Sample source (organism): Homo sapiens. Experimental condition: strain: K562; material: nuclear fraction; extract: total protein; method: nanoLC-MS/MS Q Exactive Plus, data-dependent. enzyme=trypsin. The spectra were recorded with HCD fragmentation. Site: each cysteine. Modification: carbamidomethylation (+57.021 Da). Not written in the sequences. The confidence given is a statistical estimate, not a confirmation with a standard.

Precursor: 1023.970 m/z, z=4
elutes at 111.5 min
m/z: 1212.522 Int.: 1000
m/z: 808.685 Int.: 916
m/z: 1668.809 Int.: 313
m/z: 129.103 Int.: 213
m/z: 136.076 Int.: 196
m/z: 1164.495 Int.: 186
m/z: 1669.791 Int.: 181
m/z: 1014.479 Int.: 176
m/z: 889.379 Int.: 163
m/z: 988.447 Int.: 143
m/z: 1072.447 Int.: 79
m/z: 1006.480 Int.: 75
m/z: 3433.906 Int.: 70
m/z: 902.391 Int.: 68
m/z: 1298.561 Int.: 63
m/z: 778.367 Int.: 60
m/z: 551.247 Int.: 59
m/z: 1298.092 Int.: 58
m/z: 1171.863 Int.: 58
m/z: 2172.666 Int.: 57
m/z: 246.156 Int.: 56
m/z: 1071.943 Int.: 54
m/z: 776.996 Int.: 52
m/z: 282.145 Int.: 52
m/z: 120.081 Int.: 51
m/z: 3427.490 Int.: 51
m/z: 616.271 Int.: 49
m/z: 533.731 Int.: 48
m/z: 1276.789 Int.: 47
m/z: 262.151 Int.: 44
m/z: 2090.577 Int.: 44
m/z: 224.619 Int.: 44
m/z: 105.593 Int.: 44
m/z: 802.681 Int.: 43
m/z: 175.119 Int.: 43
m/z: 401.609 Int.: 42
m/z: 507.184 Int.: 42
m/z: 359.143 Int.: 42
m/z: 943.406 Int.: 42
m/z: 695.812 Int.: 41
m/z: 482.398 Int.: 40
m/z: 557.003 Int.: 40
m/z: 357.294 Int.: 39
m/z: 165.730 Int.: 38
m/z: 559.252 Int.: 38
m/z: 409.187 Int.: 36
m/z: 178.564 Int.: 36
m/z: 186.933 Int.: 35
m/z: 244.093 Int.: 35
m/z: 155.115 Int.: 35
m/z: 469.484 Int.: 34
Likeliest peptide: AKAGPTLTDENGDDLGLPPSPGDTSYYQDQVDDFHEAR as its M+1 isotope
Reliability: about even, 60%
Also possible: none found
Precursor neutral mass: 4091.851 Da (M+1 peak)
What each peak is:
  120.081 imm F
  136.076 imm Y
  175.119 y1
  244.093 internal EN
  246.156 y2
  282.145 internal PPS
  551.247 internal PPSPGD
  616.271 y10^2+
  778.367 b16^2+
  808.685 y21^3+
  889.379 y7
  988.447 y8
  1212.522 y21^2+
  1668.809 b17